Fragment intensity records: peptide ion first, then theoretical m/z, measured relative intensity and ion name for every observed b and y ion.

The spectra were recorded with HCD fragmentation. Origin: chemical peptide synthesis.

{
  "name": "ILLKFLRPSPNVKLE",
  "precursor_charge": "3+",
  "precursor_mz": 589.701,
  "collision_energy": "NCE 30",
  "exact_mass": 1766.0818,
  "peak_mz": [148.060,227.175,261.145,340.259,389.239,442.248,442.808,520.298,576.840,640.398,650.375,689.932,714.422,753.980,770.964,810.522,827.506,883.488,1039.589],
  "h": [560,960,630,80,200,40,110,150,490,240,660,510,900,510,1000,70,210,100,150],
  "assignment": ["y1","b2","y2","b3","y3","y8 2+","b7 2+","y9 2+","y10 2+","b11 2+","y11 2+","b12 2+","y12 2+","b13 2+","y13 2+","b14 2+","y14 2+","y8","y9"]
}

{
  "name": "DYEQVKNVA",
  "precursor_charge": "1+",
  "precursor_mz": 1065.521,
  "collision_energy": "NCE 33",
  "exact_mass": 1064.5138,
  "peak_mz": [279.098,303.166,408.140,431.261,530.330,536.199,635.267,658.388,763.362,877.405,950.494,976.473],
  "h": [740,50,990,630,130,1000,430,60,50,470,30,290],
  "assignment": ["b2","y3","b3","y4","y5","b4","b5","y6","b6","b7","y8","b8"]
}

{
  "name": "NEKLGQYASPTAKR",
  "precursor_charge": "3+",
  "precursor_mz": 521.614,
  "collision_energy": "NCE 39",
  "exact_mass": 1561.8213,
  "peak_mz": [175.119,238.153,244.093,286.679,303.214,330.195,335.680,365.714,372.188,374.251,417.211,447.246,475.299,485.272,539.786,542.293,572.352,596.328,659.383,660.375,670.352,730.421,833.415,893.484,904.452,1078.564,1191.648],
  "h": [360,20,110,380,50,110,30,10,50,150,40,20,330,120,30,40,1000,20,660,210,230,270,60,100,10,40,10],
  "assignment": ["y1","y4 2+","b2","y5 2+","y2","y6 2+","b6 2+","y7 2+","b3","y3","b7 2+","y8 2+","y4","b4","y10 2+","b5","y5","y11 2+","y6","y12 2+","b6","y7","b7","y8","b8","y10","y11"]
}

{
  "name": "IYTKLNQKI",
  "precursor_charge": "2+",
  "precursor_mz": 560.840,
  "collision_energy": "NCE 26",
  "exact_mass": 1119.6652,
  "peak_mz": [132.102,260.197,277.155,378.202,422.766,495.293,502.298,504.298,506.297,615.382,619.381,733.424,743.477,844.525,861.483,989.578,1007.588],
  "h": [40,170,500,70,300,310,120,740,50,200,60,80,190,1000,170,80,230],
  "assignment": ["y1","y2","b2","b3","y7 2+","b8 2+","y4","y8 2+","b4","y5","b5","b6","y6","y7","b7","b8","y8"]
}

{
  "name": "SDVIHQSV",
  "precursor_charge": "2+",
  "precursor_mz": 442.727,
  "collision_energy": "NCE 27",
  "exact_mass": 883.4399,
  "peak_mz": [118.086,203.066,205.118,302.135,333.177,340.672,341.698,384.188,399.211,415.219,470.236,552.278,583.320,680.336,682.388,767.368,797.415],
  "h": [250,1000,200,340,220,30,160,60,10,20,820,110,790,220,880,250,250],
  "assignment": ["y1","b2","y2","b3","y3","b6 2+","y6 2+","b7 2+","y7 2+","b4","y4","b5","y5","b6","y6","b7","y7"]
}

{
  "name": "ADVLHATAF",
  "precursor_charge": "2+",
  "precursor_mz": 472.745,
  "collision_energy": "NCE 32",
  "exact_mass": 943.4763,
  "peak_mz": [166.086,187.071,237.123,286.140,399.224,536.283,546.267,607.320,659.351,708.367,758.420,779.405,873.446],
  "h": [1000,150,170,80,30,230,80,210,70,210,60,100,40],
  "assignment": ["y1","b2","y2","b3","b4","b5","y5","b6","y6","b7","y7","b8","y8"]
}